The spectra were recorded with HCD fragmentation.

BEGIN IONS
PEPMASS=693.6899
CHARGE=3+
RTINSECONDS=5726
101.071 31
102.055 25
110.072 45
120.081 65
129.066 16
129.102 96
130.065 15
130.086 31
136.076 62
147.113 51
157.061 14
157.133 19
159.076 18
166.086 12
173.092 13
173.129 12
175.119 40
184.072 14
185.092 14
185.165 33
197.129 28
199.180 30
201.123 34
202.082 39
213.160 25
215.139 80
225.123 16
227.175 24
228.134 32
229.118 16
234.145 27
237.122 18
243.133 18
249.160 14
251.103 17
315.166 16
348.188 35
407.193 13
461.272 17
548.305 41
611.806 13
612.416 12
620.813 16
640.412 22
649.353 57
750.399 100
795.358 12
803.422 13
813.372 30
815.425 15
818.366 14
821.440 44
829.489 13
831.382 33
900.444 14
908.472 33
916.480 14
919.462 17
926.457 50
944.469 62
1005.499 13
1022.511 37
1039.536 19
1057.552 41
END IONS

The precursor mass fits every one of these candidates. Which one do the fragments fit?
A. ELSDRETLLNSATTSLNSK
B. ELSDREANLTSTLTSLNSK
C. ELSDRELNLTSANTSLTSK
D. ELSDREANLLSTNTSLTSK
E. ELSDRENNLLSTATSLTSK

Candidate A: ELSDRETLLNSATTSLNSK.

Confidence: 99%
Peak labels: {"102.055": "a1+", "129.102": "y1-H2O+", "130.086": "y1-NH3+", "147.113": "y1+", "159.076": "int. SA", "166.086": "y3-NH3++", "173.092": "int. AT", "173.129": "int. LS-CO", "184.072": "int. NS-H2O", "199.180": "int. LL-CO", "201.123": "int. LS", "202.082": "int. NS", "215.139": "a2+", "225.123": "b2-H2O+", "227.175": "int. LL", "228.134": "int. LN", "234.145": "y2+", "243.133": "b2+", "315.166": "int. LNS", "348.188": "y3+", "407.193": "b7-H2O++", "461.272": "y4+", "548.305": "y5+", "620.813": "b11-H2O++", "649.353": "y6+", "750.399": "y7+", "803.422": "y8-H2O+", "813.372": "b7-H2O+", "821.440": "y8+", "831.382": "b7+", "908.472": "y9+", "916.480": "a8+", "926.457": "b8-H2O+", "944.469": "b8+", "1022.511": "y10+", "1039.536": "b9-H2O+", "1057.552": "b9+"}